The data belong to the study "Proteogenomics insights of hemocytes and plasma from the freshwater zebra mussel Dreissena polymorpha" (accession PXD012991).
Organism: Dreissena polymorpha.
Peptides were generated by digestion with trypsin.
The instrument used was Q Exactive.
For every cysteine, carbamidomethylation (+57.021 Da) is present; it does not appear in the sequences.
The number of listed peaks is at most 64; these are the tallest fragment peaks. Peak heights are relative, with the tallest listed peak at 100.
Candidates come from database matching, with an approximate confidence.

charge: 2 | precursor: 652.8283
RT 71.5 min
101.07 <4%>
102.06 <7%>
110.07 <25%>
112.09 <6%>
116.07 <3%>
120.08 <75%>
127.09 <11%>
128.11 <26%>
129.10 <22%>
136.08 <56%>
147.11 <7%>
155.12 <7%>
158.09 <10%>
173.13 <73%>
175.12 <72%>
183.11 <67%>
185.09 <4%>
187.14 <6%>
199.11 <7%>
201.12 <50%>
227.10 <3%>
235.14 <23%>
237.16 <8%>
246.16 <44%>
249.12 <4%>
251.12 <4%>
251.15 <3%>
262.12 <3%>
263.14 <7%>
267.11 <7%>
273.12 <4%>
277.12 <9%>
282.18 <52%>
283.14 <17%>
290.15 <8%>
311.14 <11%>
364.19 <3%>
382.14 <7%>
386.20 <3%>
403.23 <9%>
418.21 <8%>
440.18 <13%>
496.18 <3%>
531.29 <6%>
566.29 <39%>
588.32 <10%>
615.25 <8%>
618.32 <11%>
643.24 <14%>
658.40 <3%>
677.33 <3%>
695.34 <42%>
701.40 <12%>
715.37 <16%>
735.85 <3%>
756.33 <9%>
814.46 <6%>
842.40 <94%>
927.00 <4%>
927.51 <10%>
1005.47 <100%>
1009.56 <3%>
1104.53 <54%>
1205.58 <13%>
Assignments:
y1	175.12
y2	290.15
y3	403.23
y4	566.29
y5	695.34
y6	842.40
y7	1005.47
y8	1104.53
y9	1205.58
b2	201.12
y1-NH3	158.09
y2-NH3	273.12
y3-NH3	386.20
y5-H2O	677.33
b2-H2O	183.11
b3-H2O	282.18
a2	173.13
internal-VY-CO	235.14
internal-FE-CO	249.12
internal-VY	263.14
internal-FE	277.12
internal-YF-CO	283.14
internal-YF	311.14
internal-TVY	364.19
Imm-E	102.06
Imm-R-NH3	112.09
Imm-F	120.08
Imm-Y	136.08
Interpretation: VTVYFEYLDR (0.99)
Modifications: none; Elemental formula: C62H89N13O18; Intensity explained: 73%; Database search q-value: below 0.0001